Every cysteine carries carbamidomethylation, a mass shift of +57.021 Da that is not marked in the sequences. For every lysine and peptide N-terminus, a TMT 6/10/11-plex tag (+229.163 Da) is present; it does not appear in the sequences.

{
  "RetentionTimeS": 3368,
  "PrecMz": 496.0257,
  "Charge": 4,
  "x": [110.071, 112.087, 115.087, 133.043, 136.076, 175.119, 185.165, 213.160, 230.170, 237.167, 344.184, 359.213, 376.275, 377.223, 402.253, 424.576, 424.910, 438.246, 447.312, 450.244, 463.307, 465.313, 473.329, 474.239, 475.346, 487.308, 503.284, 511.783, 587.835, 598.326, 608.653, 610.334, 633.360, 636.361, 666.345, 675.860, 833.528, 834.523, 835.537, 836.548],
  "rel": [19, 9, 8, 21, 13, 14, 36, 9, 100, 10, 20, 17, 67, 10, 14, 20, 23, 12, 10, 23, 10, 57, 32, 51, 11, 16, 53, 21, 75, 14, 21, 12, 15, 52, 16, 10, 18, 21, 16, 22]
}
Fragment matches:
* 230.170 = intact tag
* 376.275 = y1
* 503.284 = y11 3+
* 474.239 = b2
* 473.329 = y2
* 450.244 = b10 3+
* 511.783 = b7-NH3 2+
* 133.043 = immonium C(cam)
* 344.184 = b4 2+
* 359.213 = b1
* 666.345 = b10-NH3 2+
* 633.360 = y3
* 598.326 = y8 2+
* 237.167 = y2 2+
* 112.087 = immonium R-NH3
Possible identities: {"EN[Deamidated]GRVPRPPDCPK": 0.85}
PTMs: deamidation on N2; Chemical formula: C79[13C]8H143N23[15N]2O25S; Calculated monoisotopic mass: 1980.0617 Da; Neutral mass: 1980.074 Da

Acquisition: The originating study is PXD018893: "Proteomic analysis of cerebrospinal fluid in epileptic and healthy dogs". Species: Canis lupus familiaris. Sample details: material: cerebrospinal fluid. Peptides were generated by digestion with trypsin. Recorded on Q Exactive Plus.